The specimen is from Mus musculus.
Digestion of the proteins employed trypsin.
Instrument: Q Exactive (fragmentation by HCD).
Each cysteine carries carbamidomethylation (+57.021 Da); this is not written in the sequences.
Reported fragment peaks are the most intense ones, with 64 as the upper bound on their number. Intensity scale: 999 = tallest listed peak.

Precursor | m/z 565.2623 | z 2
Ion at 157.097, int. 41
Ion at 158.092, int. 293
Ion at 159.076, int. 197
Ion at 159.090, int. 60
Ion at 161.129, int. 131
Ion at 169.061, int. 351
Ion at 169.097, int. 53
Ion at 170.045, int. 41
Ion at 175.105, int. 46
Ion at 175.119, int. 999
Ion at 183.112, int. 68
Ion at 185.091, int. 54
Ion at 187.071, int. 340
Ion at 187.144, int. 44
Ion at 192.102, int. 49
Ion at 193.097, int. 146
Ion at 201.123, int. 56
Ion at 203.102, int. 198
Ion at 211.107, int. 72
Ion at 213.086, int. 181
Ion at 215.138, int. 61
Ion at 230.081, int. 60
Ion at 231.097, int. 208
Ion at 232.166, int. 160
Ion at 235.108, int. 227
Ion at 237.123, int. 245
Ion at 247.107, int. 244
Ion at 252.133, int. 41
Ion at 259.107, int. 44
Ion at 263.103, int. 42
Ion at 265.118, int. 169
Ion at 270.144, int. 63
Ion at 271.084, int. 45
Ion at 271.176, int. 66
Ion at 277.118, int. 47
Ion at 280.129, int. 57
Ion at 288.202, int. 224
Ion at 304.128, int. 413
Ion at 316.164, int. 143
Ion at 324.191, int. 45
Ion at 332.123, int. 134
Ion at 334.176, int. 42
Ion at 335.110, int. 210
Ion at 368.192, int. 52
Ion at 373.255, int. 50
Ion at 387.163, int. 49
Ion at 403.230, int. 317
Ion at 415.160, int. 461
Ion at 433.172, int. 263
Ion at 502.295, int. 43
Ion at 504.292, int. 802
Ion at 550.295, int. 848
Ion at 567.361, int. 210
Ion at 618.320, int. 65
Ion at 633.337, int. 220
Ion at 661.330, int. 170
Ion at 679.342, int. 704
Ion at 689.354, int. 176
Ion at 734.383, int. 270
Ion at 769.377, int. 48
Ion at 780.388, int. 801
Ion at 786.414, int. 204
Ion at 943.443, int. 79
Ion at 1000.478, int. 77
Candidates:
* EGYTEFS[+27.9949]LR (high)
Monoisotopic mass: 1128.5088 Da; Mass error: +1.1 ppm; Matched intensity: 61%; Cleavages seen: 8 of 8; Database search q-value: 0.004; Measured neutral mass: 1128.510 Da
Ion assignments:
175.119 → y(1)
288.202 → y(2)
403.230 → y(3)
550.295 → y(4)
679.342 → y(5)
780.388 → y(6)
943.443 → y(7)
1000.478 → y(8)
187.071 → b(2)
158.092 → y(1)-NH3
271.176 → y(2)-NH3
661.330 → y(5)-H2O
169.061 → b(2)-H2O
332.123 → b(3)-H2O
433.172 → b(4)-H2O
159.076 → a(2)
203.102 → int TE-CO
213.086 → int TE-H2O
231.097 → int TE
235.108 → int FS[+27.9949]-CO
237.123 → int YT-CO
247.107 → int YT-H2O
259.107 → int EF-H2O
263.103 → int FS[+27.9949]
265.118 → int YT
277.118 → int EF